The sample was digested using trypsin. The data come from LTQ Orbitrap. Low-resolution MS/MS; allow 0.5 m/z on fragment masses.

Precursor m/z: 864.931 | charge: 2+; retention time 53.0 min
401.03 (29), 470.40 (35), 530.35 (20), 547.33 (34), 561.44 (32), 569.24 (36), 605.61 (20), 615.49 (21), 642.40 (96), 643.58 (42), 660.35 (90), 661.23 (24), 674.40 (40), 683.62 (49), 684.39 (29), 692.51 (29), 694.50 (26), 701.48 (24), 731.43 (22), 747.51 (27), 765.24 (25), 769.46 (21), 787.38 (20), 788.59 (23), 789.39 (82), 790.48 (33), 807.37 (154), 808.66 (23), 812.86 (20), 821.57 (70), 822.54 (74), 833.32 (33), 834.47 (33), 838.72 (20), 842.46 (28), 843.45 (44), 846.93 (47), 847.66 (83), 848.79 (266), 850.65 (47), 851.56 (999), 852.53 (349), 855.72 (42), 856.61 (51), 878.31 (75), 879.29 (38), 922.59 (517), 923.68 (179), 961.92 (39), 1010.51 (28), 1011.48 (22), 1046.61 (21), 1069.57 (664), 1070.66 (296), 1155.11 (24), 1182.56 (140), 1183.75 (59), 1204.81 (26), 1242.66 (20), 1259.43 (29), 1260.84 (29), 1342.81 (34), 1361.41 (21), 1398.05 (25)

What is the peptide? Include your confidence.
- LGESC[Carbamidomethyl]IFAPANVTSEK[Label:13C(6)] - secure

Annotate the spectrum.
851.56	y8
1069.57	y10
922.59	y9
852.53	y8 M+1
1070.66	y10 M+1
923.68	y9 M+1
807.37	b7
1182.56	y11
642.40	b6-18
660.35	b6
789.39	b7-18
878.31	b8
1183.75	y11 M+1
643.58	b6-18 M+1
879.29	b8 M+1
569.24	y5
470.40	y4
547.33	b5
834.47	y8-17
790.48	b7-18 M+1
661.23	b6 M+1
1046.61	b10
1242.66	b12-17

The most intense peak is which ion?
The ion at m/z 851.56 is y8, corresponding to the last 8 residues (PANVTSEK), charge 1+.